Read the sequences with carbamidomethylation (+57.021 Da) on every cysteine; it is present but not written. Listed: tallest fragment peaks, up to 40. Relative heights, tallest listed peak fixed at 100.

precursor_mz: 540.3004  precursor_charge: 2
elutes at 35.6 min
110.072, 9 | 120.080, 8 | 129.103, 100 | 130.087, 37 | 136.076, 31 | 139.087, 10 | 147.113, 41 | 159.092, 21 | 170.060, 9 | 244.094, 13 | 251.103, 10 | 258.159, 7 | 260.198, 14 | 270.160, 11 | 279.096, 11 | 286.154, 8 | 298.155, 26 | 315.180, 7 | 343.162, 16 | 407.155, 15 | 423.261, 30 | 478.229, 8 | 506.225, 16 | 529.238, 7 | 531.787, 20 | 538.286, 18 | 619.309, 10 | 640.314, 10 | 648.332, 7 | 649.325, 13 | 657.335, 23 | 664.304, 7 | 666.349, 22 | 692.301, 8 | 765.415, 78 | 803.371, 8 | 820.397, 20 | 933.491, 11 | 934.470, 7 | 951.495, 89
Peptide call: KWVQDYIK, probability 99%
Chemical formula: C52H78N12O13
Error: +4.7 ppm
Matched intensity: 90%
Bonds covered: 7 of 7
Source protein: C-C motif chemokine 14 (CCL14, Q16627)
Order not shown by the fragments: none
Assignments: 147.113 is y1, 260.198 is y2, 423.261 is y3, 538.286 is y4, 666.349 is y5, 765.415 is y6, 951.495 is y7, 315.180 is b2, 657.335 is b5, 820.397 is b6, 933.491 is b7, 129.103 is y1-H2O, 130.087 is y1-NH3, 648.332 is y5-H2O, 649.325 is y5-NH3, 934.470 is y7-NH3, 298.155 is b2-NH3, 640.314 is b5-NH3, 803.371 is b6-NH3, 531.787 is prec-NH3²⁺, 244.094 is internal QD, 251.103 is internal DY-CO, 258.159 is internal WV-CO, 279.096 is internal DY, 286.154 is internal WV, 343.162 is internal VQD, 407.155 is internal QDY, 506.225 is internal VQDY, 529.238 is internal WVQD, 136.076 is Imm-Y, 159.092 is Imm-W

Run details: The sample was prepared from Homo sapiens. Method used for fragmentation: HCD.